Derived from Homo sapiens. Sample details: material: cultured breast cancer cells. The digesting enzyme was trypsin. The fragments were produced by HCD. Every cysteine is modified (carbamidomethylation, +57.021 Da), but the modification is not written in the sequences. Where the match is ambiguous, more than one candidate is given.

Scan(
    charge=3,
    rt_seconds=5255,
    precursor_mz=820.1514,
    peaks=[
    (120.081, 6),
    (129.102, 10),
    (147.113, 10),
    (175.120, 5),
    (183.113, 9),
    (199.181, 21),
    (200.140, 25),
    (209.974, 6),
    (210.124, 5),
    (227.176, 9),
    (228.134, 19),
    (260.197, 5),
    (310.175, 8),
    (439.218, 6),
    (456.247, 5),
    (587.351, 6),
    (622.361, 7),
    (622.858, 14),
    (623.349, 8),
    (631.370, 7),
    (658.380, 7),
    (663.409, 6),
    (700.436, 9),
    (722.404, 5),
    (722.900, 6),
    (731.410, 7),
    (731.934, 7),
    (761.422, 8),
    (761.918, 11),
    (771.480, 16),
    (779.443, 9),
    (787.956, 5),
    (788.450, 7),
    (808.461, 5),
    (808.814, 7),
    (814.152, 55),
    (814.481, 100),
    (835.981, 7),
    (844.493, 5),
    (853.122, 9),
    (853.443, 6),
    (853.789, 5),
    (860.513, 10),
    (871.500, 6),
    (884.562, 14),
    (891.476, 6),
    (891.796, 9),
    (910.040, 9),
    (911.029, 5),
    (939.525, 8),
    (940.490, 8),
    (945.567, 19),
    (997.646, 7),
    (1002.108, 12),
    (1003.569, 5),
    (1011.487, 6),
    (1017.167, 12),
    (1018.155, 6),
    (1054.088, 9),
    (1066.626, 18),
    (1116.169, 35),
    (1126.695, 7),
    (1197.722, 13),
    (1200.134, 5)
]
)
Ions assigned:
y1	147.113
y2	260.197
y5	587.351
y6	700.436
y7	771.480
y8	884.562
y9	997.646
y10	1126.695
y11	1197.722
y12^2	663.409
y13^2	731.934
y15^2	860.513
y16^2	910.040
y17^2	945.567
y18^2	1002.108
y19^2	1066.626
y20^2	1116.169
b2	228.134
b4	456.247
b11^2	631.370
b13^2	731.410
b14^2	787.956
b15^2	844.493
y1-H2O	129.102
b2-H2O	210.124
b3-NH3	310.175
b4-NH3	439.218
b6-H2O	622.361
b6-NH3	623.349
b7-NH3	722.404
b11-NH3^2	622.858
b12-NH3^2	658.380
b13-NH3^2	722.900
b14-NH3^2	779.443
b15-NH3^2	835.981
b16-NH3^2	871.500
a2	200.140
precursor-H2O^3	814.152
precursor-NH3^3	814.481
internal IL-CO	199.181
internal IL	227.176
b14^2 13C	788.450
Top candidate: QVVELAVKEHKAEILALQQALK - 0.99
Chemical formula: C111H192N30O32
Intensity explained: 78%
Organism: Homo sapiens
Neutral mass: 2457.432 Da